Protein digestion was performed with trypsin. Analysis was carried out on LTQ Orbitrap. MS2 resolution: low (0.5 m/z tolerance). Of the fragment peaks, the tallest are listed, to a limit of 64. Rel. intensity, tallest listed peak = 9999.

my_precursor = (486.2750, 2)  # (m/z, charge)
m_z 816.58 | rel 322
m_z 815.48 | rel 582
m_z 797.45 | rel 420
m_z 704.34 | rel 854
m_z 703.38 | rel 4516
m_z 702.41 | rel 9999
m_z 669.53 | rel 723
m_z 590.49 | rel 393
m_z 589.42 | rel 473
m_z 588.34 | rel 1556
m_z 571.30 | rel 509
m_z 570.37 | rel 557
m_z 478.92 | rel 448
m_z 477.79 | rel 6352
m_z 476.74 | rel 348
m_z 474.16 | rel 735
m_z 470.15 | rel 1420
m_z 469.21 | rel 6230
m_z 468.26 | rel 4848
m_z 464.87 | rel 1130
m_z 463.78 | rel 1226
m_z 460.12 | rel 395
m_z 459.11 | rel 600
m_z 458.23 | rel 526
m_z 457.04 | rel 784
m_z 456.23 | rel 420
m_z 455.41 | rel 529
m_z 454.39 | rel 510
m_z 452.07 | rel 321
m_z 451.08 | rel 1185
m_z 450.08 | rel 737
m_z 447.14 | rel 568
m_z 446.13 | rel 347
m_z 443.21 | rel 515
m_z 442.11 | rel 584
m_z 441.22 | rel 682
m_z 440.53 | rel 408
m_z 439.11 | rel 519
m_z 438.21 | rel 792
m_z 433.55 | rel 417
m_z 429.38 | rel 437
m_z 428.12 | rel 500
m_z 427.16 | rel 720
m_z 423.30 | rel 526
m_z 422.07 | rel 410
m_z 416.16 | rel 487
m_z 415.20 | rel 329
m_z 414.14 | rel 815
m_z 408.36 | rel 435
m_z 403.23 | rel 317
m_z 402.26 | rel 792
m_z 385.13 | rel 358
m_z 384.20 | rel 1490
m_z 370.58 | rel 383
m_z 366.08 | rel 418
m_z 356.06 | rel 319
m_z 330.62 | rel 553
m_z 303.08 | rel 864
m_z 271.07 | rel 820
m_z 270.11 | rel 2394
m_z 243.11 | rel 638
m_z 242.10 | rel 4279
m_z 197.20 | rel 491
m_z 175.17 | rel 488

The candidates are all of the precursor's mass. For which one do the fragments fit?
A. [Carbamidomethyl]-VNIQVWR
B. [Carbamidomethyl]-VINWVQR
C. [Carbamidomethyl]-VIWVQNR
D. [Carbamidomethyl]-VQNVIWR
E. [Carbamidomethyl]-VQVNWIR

Candidate B, [Carbamidomethyl]-VINWVQR. Number of matched b and y ions: 8 for A, 12 for B, 7 for C, 5 for D and 7 for E.

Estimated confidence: highly likely, 85%
What each peak is: 702.41 y5 | 703.38 y5 isotope | 242.10 a2 | 270.11 b2 | 588.34 y4 | 384.20 b3 | 303.08 y2 | 402.26 y3 | 669.53 b5 | 815.48 y6 | 175.17 y1 | 589.42 y4 isotope | 797.45 b6 | 816.58 y6 isotope